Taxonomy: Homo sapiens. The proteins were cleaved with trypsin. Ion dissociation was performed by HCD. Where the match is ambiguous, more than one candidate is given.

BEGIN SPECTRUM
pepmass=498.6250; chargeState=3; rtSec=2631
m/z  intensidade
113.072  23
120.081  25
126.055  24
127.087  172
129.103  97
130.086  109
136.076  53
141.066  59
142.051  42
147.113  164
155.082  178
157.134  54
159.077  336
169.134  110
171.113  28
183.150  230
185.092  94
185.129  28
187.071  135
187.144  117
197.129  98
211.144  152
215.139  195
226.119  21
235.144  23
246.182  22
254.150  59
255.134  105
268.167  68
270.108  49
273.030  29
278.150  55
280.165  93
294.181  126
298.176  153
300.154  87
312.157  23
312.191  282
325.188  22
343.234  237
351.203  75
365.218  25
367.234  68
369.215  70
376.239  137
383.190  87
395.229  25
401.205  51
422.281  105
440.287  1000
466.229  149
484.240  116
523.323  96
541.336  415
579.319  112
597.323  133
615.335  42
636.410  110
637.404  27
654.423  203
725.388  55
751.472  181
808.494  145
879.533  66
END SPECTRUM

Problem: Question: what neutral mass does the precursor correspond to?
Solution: It comes to 1492.853 Da, via (m/z − 1.00728) × 3.

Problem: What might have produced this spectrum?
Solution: N[Deamidated]ALTTLAGPLTPPVK, 0.99

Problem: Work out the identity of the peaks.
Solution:
y1	147.11
y2	246.18
y3	343.23
y4	440.29
y5	541.34
y6	654.42
y7	751.47
y7++	376.24
y8	808.49
y9	879.53
b2	187.07
b3	300.15
b4	401.21
b6	615.34
y1-H2O	129.10
y1-NH3	130.09
y5-H2O	523.32
y6-H2O	636.41
y7-H2O++	367.23
b4-H2O	383.19
b5-H2O	484.24
b6-H2O	597.32
b8-H2O	725.39
a2	159.08
int(GP-CO)	127.09
int(GP)	155.08
int(AL-CO)	157.13
int(PV-CO)	169.13
int(PL-CO)	183.15
int(AL)	185.13
int(LT-CO)	187.14
int(PV)	197.13
int(PL)	211.14
int(LT)	215.14
int(AGP)	226.12
int(GPL)	268.17
int(PPV)	294.18
int(PLT)	312.19
int(GPLT)	369.22
int(TPPV)	395.23

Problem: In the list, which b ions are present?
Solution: b2, b3, b4 and b6.

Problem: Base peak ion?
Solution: m/z 440.287 corresponds to y4, i.e. the last 4 residues (PPVK), charge 1+.

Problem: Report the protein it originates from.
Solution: Negative elongation factor A (NELFA, Q9H3P2), residues 147 to 161.